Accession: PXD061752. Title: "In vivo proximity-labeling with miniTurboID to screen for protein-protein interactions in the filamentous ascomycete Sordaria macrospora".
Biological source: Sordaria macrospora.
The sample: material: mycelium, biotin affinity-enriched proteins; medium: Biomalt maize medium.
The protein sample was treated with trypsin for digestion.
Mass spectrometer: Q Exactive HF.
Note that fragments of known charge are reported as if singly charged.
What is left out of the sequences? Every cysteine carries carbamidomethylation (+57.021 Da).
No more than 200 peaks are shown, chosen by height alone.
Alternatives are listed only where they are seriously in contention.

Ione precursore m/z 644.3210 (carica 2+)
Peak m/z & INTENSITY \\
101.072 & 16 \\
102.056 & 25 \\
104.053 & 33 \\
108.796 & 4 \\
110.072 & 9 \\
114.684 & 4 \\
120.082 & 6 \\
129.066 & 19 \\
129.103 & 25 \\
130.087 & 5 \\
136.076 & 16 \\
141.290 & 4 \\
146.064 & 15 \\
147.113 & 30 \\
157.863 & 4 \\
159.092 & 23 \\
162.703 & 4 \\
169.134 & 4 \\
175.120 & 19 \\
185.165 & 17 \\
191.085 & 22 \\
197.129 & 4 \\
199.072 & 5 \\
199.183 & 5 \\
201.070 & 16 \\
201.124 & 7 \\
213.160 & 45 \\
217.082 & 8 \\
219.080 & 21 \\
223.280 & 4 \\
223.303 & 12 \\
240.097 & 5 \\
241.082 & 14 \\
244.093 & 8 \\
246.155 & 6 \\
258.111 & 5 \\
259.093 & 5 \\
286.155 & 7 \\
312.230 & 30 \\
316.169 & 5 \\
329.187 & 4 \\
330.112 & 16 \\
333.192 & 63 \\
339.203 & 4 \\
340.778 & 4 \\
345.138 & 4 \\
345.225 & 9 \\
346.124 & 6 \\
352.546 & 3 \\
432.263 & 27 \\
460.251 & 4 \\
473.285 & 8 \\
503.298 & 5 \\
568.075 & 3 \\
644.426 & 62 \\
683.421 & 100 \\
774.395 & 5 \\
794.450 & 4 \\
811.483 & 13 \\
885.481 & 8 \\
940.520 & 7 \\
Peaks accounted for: y1+ +R at 175.12, y2+ +A at 246.16, y3+ +V at 345.23, y4+ +Q at 473.29, y6+ +PL at 683.42, y7+ +Q at 811.48, y8+ +E at 940.52, b2+ +MS at 219.08, y7-NH3+ at 794.45, b2-H2O+ at 201.07, b3-H2O+ at 330.11, a2+ at 191.09, int. QPL at 339.20, int. SEE at 346.12, Imm-Q at 101.07, Imm-E at 102.06, Imm-M at 104.05
Candidates, best first: {"MSEEQPLQVAR": "very high, 99%"}
Monoisotopic mass: 1286.6289 Da | Share of listed intensity explained: 37% | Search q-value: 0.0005